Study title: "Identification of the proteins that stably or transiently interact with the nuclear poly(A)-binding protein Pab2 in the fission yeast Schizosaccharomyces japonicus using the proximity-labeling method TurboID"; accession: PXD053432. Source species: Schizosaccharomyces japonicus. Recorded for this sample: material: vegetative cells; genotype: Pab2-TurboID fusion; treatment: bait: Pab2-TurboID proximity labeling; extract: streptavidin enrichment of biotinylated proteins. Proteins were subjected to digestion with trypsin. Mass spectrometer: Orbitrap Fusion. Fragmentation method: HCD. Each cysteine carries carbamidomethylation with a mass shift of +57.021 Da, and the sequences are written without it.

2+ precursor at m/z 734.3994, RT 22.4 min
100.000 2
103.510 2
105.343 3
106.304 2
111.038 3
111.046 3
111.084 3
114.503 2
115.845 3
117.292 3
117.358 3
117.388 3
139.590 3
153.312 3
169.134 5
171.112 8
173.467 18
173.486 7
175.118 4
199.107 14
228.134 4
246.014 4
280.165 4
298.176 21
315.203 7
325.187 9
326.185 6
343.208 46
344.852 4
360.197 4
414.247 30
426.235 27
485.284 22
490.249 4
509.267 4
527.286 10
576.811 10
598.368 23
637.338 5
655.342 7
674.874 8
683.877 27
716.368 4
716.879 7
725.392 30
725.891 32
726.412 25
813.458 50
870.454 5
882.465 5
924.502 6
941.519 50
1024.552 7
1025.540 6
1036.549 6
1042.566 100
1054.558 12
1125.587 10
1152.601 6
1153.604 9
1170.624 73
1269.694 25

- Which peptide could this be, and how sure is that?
  TPVQTQSQLAAPAR
Conf.: secure, 99%
Other contenders: none

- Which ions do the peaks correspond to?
  171.112 (a2); 175.118 (y1); 199.107 (b2); 228.134 (int. VQ); 280.165 (b3-H2O); 298.176 (b3); 325.187 (int. PVQ); 326.185 (y3-NH3); 343.208 (y3); 414.247 (y4); 426.235 (b4); 485.284 (y5); 509.267 (b5-H2O); 527.286 (b5); 576.811 (y11-H2O^2); 598.368 (y6); 637.338 (b6-H2O); 655.342 (b6); 674.874 (y13-H2O^2); 683.877 (y13^2); 725.392 (p-H2O^2); 725.891 (p-NH3^2); 813.458 (y8); 941.519 (y9); 1024.552 (y10-H2O); 1025.540 (y10-NH3); 1036.549 (b10-H2O); 1042.566 (y10); 1054.558 (b10); 1125.587 (b11); 1153.604 (y11-NH3); 1170.624 (y11); 1269.694 (y12)

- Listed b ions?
  b2, b3, b4, b5, b6, b10 and b11.

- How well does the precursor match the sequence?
  With a calculated m/z of 734.3993, the error comes to +0.1 ppm.

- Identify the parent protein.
  mRNA decapping complex catalytic subunit Dcp2 (dcp2, B6K8D2), residues 279 to 292.

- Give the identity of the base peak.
  The identity of the m/z 1042.566 peak is y10: the last 10 residues (TQSQLAAPAR), charge 1+.